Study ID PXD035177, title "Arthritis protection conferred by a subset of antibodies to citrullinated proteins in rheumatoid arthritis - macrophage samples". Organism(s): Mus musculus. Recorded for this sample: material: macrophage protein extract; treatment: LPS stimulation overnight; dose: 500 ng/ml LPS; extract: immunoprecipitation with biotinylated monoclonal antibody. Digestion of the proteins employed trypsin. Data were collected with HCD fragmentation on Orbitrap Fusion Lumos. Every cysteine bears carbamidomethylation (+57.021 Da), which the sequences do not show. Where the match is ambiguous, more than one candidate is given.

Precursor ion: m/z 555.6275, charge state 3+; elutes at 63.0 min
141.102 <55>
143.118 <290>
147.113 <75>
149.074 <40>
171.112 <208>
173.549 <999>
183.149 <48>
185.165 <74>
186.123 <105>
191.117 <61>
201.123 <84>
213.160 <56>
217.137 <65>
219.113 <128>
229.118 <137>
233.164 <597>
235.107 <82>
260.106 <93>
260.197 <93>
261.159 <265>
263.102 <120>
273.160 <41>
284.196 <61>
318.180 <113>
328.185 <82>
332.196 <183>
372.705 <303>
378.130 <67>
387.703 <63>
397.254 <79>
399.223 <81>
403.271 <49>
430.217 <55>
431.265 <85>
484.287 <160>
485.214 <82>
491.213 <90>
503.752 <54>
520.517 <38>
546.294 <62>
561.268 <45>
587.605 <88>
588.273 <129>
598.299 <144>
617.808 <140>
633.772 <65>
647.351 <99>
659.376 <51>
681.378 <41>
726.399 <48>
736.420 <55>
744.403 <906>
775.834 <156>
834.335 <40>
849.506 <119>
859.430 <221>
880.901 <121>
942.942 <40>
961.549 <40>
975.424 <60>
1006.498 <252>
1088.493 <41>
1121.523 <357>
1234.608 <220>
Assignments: 143.118 [int(AV-CO)] | 147.113 [y1] | 171.112 [int(AV)] | 185.165 [int(VL-CO)] | 191.117 [int(FA-CO)] | 201.123 [int(LD-CO)] | 213.160 [int(VL)] | 219.113 [int(FA)] | 229.118 [int(LD)] | 233.164 [a2] | 235.107 [int(DF-CO)] | 260.197 [y2] | 261.159 [b2] | 263.102 [int(DF)] | 284.196 [int(AVL)] | 318.180 [int(FAV)] | 328.185 [int(VLD)] | 332.196 [b3] | 372.705 [y6^2] | 378.130 [int(DFD)] | 397.254 [y3] | 399.223 [int(AVLD)] | 403.271 [a4] | 430.217 [y7^2] | 431.265 [b4] | 484.287 [y4] | 485.214 [int(PYSH)] | 491.213 [int(LDFD)] | 503.752 [y8^2] | 561.268 [y9^2] | 598.299 [int(PYSHI)] | 617.808 [y10^2] | 647.351 [y5] | 659.376 [b6] | 726.399 [y6-H2O] | 744.403 [y6] | 859.430 [y7] | 1006.498 [y8] | 1121.523 [y9] | 1234.608 [y10]
Ranking:
1. LFAVLDFDPYSHIK (confidence 99%)
Chemical formula: C81H117N17O21
Theoretical neutral mass: 1663.8610 Da
Precursor error: -0.2 ppm
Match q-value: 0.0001
Protein match: Sterile alpha motif domain-containing protein 9-like (Samd9l, Q69Z37)
Position in protein: 435-448
Protein's organism: Mus musculus
Neutral mass: 1663.861 Da